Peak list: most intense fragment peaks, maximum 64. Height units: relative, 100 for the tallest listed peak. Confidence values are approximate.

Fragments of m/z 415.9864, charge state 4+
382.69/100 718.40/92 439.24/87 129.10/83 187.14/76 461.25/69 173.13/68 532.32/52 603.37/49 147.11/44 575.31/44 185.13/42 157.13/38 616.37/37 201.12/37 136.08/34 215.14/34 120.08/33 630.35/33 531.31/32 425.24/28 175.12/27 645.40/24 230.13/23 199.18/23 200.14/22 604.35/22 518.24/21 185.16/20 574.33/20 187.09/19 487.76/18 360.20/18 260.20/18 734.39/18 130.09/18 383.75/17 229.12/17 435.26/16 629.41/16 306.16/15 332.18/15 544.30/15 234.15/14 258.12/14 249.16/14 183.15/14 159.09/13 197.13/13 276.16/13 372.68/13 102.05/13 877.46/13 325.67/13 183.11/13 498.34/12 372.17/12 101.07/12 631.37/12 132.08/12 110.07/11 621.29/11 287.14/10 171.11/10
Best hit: RGAIDHNIPLITNAR
Probability: 99%
Other possibilities: nothing close
PTMs: none | Elemental formula: C71H121N25O21 | Theoretical neutral mass: 1659.9169 Da | Precursor error: -0.2 ppm | Intensity explained: 22% | Residues the ladder does not order: R1-H6, N13-A14
Assigned peaks:
- 110.07: imm. H
- 175.12: y1
- 325.67: b6++
- 360.20: y3
- 382.69: b7++
- 439.24: b8++
- 461.25: y4
- 487.76: b9++
- 544.30: b10++
- 574.33: y5
- 877.46: b8

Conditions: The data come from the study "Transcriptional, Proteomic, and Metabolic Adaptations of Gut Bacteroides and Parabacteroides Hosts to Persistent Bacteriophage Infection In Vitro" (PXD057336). enzyme=trypsin. Recorded with HCD fragmentation (instrument: Orbitrap Exploris 480).